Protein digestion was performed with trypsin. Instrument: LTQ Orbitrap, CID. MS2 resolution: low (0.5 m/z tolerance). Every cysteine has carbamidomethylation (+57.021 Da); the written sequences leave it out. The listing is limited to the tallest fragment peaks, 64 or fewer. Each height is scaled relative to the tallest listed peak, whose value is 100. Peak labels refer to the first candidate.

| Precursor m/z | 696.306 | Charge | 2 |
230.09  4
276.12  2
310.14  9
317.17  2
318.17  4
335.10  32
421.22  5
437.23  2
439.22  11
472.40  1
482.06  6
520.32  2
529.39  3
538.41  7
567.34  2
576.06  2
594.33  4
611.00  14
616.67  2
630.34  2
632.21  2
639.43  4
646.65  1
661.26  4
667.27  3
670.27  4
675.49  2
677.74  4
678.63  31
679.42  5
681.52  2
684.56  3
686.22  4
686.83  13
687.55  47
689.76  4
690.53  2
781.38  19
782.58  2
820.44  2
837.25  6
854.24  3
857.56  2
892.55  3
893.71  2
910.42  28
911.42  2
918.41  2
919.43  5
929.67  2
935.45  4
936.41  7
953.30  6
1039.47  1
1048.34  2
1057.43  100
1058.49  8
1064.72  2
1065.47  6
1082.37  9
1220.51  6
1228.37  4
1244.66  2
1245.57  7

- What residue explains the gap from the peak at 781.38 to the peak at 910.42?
  With a residue mass of 129.04, glutamate (E) matches the gap of 129.04.

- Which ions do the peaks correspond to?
  * 1057.43 = y8
* 687.55 = parent-H2O^2
* 335.10 = b3
* 910.42 = y7
* 781.38 = y6
* 611.00 = y9^2
* 439.22 = y3
* 1082.37 = b9
* 310.14 = y2
* 1058.49 = y8 13C
* 1245.57 = b10
* 936.41 = b8-NH3
* 1065.47 = b9-NH3
* 482.06 = b4
* 1220.51 = y9
* 837.25 = b7-NH3
* 953.30 = b8
* 421.22 = y3-H2O
* 594.33 = b5-NH3
* 935.45 = b8-H2O
* 639.43 = y10^2
* 1228.37 = b10-NH3
* 318.17 = b3-NH3
* 854.24 = b7
* 529.39 = y8^2
* 667.27 = y5
* 782.58 = y6 13C
* 911.42 = y7 13C
* 1039.47 = y8-H2O

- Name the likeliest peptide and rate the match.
  NGYFENEVEYK - very high

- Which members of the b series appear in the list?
  b3, b4, b7, b8, b9 and b10.

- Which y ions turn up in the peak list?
  y2, y3, y5, y6, y7, y8, y9 and y10.

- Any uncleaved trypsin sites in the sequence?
  Missed cleavages: none.